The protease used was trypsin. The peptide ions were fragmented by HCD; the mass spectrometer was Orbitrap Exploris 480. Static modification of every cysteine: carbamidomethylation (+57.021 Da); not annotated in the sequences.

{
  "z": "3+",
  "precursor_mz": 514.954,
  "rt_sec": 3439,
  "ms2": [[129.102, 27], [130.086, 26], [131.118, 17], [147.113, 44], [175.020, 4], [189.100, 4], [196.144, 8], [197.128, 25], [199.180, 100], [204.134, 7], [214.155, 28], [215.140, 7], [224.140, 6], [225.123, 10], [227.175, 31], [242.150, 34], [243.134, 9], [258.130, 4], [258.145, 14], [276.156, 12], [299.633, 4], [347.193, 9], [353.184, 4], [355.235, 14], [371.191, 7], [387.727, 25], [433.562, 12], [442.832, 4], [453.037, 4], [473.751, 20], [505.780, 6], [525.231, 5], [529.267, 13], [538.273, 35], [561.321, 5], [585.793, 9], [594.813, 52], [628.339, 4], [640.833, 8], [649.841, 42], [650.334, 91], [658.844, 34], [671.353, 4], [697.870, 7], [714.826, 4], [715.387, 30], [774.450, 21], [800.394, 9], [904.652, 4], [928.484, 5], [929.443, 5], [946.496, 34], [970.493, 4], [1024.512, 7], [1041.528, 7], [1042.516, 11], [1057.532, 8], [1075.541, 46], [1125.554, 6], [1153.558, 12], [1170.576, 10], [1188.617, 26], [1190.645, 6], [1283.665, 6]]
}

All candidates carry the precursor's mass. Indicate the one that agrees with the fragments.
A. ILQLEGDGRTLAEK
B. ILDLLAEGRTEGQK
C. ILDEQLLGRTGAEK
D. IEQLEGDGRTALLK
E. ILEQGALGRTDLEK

Answer: A

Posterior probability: 99%
Interpreted peaks: 147.113: y1, 276.156: y2, 347.193: y3, 561.321: y5, 774.450: y7, 387.727: y7(2+), 946.496: y9, 473.751: y9(2+), 1075.541: y10, 538.273: y10(2+), 1188.617: y11, 594.813: y11(2+), 658.844: y12(2+), 715.387: y13(2+), 227.175: b2, 355.235: b3, 129.102: y1-H2O, 130.086: y1-NH3, 258.145: y2-H2O, 928.484: y9-H2O, 1057.532: y10-H2O, 529.267: y10-H2O(2+), 649.841: y12-H2O(2+), 650.334: y12-NH3(2+), 199.180: a2, 197.128: int. TL-H2O, 214.155: int. LQ-CO, 215.140: int. TL, 225.123: int. LE-H2O, 242.150: int. LQ, 243.134: int. LE, 353.184: int. QLE-H2O, 371.191: int. QLE